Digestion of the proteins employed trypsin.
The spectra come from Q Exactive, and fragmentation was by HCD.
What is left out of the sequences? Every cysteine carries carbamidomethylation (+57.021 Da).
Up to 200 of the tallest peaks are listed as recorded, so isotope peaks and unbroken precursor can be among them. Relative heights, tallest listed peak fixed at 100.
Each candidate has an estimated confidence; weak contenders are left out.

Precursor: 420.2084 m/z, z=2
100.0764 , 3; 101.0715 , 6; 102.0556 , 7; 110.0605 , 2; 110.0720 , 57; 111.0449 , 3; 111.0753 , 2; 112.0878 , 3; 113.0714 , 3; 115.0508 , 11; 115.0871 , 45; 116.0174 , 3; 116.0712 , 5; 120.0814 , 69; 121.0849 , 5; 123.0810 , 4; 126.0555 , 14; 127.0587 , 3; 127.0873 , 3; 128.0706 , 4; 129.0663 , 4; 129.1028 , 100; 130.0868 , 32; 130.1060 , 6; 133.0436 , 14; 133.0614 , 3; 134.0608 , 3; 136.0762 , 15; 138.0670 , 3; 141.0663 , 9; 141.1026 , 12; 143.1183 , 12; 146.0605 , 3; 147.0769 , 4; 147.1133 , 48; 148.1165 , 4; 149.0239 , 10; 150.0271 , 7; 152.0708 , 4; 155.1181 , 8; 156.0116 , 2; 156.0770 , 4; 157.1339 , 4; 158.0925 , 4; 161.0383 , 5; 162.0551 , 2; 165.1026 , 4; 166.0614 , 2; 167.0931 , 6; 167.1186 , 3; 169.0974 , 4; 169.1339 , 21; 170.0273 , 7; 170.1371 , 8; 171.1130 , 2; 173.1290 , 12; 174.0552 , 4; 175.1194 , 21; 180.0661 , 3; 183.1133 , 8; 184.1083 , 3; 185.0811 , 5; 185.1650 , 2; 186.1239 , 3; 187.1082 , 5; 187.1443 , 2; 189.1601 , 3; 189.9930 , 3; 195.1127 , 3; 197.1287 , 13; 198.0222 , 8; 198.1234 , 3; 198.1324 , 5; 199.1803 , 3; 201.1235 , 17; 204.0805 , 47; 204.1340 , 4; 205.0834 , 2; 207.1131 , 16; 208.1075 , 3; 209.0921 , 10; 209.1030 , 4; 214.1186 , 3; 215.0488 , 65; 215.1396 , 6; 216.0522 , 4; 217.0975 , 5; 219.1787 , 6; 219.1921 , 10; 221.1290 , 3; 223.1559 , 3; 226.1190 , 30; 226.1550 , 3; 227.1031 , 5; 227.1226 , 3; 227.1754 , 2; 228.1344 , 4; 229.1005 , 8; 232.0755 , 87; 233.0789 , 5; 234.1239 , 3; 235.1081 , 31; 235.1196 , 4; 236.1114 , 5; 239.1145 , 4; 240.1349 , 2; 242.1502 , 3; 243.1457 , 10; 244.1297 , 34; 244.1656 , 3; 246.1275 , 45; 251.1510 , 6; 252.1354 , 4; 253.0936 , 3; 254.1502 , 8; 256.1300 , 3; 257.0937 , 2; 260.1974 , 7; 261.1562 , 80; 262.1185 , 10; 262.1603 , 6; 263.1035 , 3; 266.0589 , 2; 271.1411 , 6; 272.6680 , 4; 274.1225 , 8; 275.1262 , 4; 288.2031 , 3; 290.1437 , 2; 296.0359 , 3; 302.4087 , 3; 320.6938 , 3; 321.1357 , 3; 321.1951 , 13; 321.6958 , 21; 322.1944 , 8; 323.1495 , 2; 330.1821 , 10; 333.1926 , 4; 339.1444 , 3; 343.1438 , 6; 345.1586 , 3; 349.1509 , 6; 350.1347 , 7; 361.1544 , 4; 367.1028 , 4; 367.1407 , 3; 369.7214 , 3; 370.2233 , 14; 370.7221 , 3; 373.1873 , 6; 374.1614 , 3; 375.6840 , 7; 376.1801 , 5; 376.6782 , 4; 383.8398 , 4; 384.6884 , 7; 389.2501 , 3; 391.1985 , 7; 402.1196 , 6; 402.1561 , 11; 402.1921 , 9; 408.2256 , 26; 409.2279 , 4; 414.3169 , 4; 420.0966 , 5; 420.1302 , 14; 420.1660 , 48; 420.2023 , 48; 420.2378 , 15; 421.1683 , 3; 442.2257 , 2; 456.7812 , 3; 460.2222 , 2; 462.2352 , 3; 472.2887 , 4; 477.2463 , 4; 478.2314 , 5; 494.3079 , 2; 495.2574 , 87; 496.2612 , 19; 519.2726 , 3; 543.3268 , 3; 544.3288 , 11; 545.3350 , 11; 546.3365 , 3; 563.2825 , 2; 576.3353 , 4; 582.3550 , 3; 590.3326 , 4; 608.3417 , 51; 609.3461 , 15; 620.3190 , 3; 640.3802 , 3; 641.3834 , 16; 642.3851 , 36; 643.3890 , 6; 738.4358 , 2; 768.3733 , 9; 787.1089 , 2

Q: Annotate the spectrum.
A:
147.1133  y1 +K
261.1562  y2 +N
408.2256  y3 +F
495.2574  y4 +S
608.3417  y5 +I
768.3733  y6 +C
384.6884  y6^2
232.0755  b2 +AC
345.1586  b3 +I
129.1028  y1-18
130.0868  y1-17
243.1457  y2-18
244.1297  y2-17
391.1985  y3-17
477.2463  y4-18
478.2314  y4-17
590.3326  y5-18
375.6840  y6-18^2
376.1801  y6-17^2
204.0805  a2
343.1438  int(CIS-18)
349.1509  int(SFN)
361.1544  int(CIS)
462.2352  int(ISFN)
120.0814  immonium F
133.0436  immonium C(cam)
121.0849  immonium F iso1
130.1060  y1-18 iso1
148.1165  y1 iso1
205.0834  a2 iso1
233.0789  b2 iso1
262.1603  y2 iso1
376.6782  y6-17^2 iso1
409.2279  y3 iso1
496.2612  y4 iso1
609.3461  y5 iso1

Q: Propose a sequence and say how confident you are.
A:
1. ACISFNK: very strong, 99%

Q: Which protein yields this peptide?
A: RNA polymerase-associated protein CTR9 homolog (CTR9, Q6PD62), residues 170 to 176.

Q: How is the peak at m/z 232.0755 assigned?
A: That peak, m/z 232.0755, is b2: the first 2 residues (AC), charge 1+.